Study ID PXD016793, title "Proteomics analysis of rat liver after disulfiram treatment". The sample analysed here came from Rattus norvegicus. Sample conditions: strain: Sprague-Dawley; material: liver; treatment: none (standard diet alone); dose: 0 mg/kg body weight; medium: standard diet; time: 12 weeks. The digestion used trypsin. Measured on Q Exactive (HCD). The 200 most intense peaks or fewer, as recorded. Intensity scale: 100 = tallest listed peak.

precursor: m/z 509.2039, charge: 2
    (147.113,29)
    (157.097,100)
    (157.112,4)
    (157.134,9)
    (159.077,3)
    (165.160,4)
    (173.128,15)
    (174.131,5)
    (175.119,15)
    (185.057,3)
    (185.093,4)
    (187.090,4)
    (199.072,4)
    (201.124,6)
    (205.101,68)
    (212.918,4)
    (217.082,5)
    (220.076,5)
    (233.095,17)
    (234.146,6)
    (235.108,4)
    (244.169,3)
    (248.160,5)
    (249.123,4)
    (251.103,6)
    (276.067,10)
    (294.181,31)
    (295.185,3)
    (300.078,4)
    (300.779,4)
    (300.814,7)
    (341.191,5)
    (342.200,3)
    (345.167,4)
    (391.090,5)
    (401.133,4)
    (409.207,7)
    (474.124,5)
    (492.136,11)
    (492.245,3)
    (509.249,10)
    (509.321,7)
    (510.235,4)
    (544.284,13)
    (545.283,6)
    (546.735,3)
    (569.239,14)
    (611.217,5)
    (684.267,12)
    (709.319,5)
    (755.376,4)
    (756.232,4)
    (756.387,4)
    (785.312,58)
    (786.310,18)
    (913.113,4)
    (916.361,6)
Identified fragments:
ion	m/z
y1 +K	147.113
y2 +F	294.181
y3 +D	409.207
y4 +C(+57.02)	569.239
y5 +D	684.267
y6 +T	785.312
y7 +M	916.361
b2 +TM	233.095
a2	205.101
TD-H2O internal	199.072
TD internal	217.082
DC(+57.02) internal	276.067
DC(+57.02)D internal	391.090
TDC(+57.02)D internal	492.136
y2 isotope	295.185
y6 isotope	786.310
Putative peptide: TMTDC(+57.02)DFK
Probability correct: 99%
Not ruled out: -
Chemical formula: C41H64N10O16S2; Theoretical neutral mass: 1016.3943 Da; Mass error: -1.1 ppm; Share of listed intensity explained: 48%; Protein: Sulfotransferase 1A1 (Sult1a1, P17988); Organism: Rattus norvegicus; Observed mass: 1016.393 Da; Residues whose order the peaks leave open: none